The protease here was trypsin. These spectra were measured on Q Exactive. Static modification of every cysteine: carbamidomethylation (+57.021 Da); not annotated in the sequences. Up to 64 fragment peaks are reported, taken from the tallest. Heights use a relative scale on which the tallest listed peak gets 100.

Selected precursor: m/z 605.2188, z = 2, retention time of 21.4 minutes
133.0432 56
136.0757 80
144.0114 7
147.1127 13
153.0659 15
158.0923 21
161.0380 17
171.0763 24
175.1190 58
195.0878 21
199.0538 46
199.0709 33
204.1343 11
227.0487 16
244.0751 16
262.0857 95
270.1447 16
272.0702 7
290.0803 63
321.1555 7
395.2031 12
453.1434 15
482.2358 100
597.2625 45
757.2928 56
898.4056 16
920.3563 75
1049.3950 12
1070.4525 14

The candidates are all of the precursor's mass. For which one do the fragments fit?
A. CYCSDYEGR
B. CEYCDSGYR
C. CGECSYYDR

Select B (CEYCDSGYR). b and y ions matched: 2 for A, 9 for B and 2 for C.

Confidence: near certain, 99%
Annotated peaks: 482.2358 y4, 262.0857 a2, 136.0757 imm Y, 920.3563 y7, 290.0803 b2, 175.1190 y1, 757.2928 y6, 133.0432 a1, 597.2625 y5, 158.0923 y1-NH3, 453.1434 b3, 395.2031 y3, 1049.3950 y8, 272.0702 b2-H2O, 321.1555 y2-NH3